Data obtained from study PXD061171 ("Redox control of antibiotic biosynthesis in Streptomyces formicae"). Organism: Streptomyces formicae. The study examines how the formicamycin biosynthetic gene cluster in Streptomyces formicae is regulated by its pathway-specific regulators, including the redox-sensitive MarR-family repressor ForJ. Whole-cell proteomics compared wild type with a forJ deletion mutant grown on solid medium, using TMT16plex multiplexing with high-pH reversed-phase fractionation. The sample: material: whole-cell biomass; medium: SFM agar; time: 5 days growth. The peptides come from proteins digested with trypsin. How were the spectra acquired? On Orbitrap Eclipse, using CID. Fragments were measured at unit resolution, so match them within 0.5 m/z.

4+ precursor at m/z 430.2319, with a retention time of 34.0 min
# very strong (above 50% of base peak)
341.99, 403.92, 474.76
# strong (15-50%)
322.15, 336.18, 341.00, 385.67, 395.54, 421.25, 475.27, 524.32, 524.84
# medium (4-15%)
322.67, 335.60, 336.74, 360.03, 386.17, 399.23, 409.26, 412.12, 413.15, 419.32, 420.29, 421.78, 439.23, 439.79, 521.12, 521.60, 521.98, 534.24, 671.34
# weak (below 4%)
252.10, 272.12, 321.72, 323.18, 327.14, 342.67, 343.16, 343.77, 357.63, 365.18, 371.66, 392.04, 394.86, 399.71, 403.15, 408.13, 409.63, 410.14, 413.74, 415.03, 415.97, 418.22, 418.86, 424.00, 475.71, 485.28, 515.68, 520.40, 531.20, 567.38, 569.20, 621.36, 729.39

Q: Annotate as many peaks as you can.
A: y9^2 at 474.76; b4^2 at 336.18; y10^2 at 524.32; b6^2 at 421.25; b5^2 at 385.67; b1 at 420.29; y8^2 at 439.23; b3 at 534.24; b4 at 671.34; y2 at 272.12

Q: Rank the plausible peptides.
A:
* (+304.21)-DGGHVAYGAGTRPR (almost certain)

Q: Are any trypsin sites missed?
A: Count: 0.

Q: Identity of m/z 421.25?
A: The peak at m/z 421.25 is assigned to b6^2, which represents the first 6 residues (DGGHVA), charge 2+.

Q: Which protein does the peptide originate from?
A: Uncharacterized protein (KY5_5699, A0A291QGR9), residues 153 to 166.

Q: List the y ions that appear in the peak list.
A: y2, y8, y9 and y10.